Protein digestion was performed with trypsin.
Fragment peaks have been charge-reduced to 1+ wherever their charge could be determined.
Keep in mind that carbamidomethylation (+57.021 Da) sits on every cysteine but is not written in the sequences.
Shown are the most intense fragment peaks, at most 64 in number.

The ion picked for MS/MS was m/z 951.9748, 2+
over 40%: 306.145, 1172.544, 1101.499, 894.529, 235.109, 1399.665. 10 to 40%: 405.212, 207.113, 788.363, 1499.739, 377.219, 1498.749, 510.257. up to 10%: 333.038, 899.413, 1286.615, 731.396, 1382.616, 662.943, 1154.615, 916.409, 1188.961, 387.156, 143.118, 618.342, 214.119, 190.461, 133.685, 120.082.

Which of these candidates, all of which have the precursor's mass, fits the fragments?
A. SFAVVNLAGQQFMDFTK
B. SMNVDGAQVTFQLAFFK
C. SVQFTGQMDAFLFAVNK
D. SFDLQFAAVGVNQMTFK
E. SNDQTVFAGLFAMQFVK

(A)
The b and y ions that match come to 11 for A, 0 for B, 0 for C, 1 for D and 1 for E.

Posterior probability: 99%
Fragment annotation: 120.08: imm F, 207.11: a2+, 214.12: internal VN, 235.11: b2+, 306.15: b3+, 377.22: y3-H2O+, 405.21: b4+, 510.26: y4+, 731.40: b7+, 788.36: y6+, 899.41: y7-NH3+, 916.41: y7+, 1101.50: y9+, 1172.54: y10+, 1382.62: y12-NH3+, 1399.67: y12+, 1498.75: y13+